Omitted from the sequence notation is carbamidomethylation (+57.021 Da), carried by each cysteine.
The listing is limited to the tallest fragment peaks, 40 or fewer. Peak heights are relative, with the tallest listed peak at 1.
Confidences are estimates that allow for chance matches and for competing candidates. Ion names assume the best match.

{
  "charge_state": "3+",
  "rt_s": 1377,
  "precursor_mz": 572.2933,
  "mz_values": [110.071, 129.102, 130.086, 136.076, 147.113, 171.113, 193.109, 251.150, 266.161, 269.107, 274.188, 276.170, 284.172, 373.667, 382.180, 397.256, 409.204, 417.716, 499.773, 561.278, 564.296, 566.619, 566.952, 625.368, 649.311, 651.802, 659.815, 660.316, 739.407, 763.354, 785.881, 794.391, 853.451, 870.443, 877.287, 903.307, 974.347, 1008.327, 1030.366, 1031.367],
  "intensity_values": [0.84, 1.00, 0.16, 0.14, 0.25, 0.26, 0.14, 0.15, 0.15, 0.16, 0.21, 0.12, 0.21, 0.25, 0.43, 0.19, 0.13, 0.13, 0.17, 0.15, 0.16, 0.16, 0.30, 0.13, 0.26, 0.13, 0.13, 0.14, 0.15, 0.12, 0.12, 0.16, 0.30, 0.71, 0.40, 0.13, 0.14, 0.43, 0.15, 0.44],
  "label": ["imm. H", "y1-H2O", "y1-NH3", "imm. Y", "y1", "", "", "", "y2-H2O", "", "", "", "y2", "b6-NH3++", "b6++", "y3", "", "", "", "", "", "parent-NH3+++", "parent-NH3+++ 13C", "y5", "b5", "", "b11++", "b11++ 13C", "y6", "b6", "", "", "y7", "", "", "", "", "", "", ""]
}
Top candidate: KGYYHNVNNLDLHK [0.99]
Modifications: none | Elemental formula: C77H115N23O22 | Theoretical neutral mass: 1713.8587 Da | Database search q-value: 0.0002 | Order not shown by the fragments: K1-H5, L10-D11

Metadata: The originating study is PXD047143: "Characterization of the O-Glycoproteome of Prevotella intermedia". The sample comes from Prevotella intermedia ATCC 25611 = DSM 20706. Sample conditions: strain: ATCC 25611. The peptides come from proteins digested with trypsin. Setup: Orbitrap Fusion Lumos, HCD.